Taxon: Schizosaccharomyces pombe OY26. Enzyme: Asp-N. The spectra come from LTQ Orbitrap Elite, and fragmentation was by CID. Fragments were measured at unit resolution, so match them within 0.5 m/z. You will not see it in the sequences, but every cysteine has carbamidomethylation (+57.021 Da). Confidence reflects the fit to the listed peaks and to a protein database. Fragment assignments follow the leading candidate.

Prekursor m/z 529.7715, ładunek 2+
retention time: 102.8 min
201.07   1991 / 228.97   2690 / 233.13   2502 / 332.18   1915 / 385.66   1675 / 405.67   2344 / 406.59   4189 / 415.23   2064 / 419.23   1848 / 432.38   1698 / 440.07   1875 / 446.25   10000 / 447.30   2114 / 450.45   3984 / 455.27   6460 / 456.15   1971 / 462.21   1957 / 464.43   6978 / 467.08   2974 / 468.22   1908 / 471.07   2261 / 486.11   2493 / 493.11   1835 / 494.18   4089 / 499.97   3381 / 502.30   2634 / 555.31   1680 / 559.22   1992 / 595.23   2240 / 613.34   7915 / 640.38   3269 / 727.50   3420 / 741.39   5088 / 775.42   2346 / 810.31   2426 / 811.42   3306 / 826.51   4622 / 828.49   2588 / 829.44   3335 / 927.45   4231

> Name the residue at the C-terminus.
L/I (leucine or isoleucine).

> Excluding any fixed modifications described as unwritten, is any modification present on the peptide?
None to report.

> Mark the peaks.
446.25 -> y4+, 559.22 -> y5+, 727.50 -> y7+, 828.49 -> y8+, 332.18 -> b3+, 613.34 -> b6+, 741.39 -> b7+, 927.45 -> b9+, 595.23 -> b6-H2O+, 810.31 -> b8-H2O+, 447.30 -> y4+ iso1

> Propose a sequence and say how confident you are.
DDTPALQSVL
Assignment confidence: 0.98

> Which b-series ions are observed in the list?
b3, b6, b7 and b9.

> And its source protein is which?
Uncharacterized ABC transporter ATP-binding protein C29A3.09c (SPBC29A3.09c, O59672), residues 251 to 260.

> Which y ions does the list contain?
y4, y5, y7 and y8.

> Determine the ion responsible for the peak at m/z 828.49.
m/z 828.49 is labelled y8+, which refers to the last 8 residues (TPALQSVL), charge 1+.